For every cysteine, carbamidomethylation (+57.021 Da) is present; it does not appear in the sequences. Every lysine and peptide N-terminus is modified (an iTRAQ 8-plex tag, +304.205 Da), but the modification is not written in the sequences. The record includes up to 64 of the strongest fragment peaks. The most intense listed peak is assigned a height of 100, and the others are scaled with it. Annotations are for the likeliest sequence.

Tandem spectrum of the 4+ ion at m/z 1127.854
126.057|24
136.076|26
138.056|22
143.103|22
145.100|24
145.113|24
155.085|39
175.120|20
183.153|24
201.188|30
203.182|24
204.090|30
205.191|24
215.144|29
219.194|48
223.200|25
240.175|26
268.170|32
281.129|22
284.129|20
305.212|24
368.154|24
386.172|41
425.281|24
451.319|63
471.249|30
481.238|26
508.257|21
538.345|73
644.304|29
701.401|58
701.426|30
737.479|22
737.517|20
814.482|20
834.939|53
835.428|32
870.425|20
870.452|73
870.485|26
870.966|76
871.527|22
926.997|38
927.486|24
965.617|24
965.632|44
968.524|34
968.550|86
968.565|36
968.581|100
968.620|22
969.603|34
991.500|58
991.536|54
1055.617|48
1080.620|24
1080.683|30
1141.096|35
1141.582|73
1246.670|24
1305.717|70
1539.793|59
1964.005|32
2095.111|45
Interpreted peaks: 451.319 y1, 538.345 y2, 701.426 y3, 814.482 y4, 871.527 y5, 968.565 y6, 1055.617 y7, 1305.717 y9, 737.517 b1, 965.617 b3, 1539.793 b8, 834.939 b9 2+, 870.452 b10 2+, 926.997 b11 2+, 991.500 b12 2+, 2095.111 b13, 1141.096 b15 2+, 1964.005 b12-H2O, 386.172 PGSGS internal, 425.281 PLIT internal, 136.076 Imm-Y, 305.212 cleaved tag
Candidate: KLDDQSEDEALELEGPLITPGSGSIYSSPGLYSK
Confidence in the match: 0.99
Modified residues: only the fixed ones
Intensity explained: 39%
Backbone bonds with an ion: 17 of 33
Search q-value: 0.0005
Protein's organism: Felis catus
Measured neutral mass: 4507.387 Da
Stretches of unproven order: L2-D3, D4-D8, E14-G15, P16-I25, Y26-S27

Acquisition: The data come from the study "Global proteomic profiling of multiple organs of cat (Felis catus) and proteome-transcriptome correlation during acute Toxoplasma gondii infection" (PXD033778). The origin of the sample is Felis catus. Experimental condition: time: 7 days post-infection. The digesting enzyme was trypsin. The data come from TripleTOF 5600.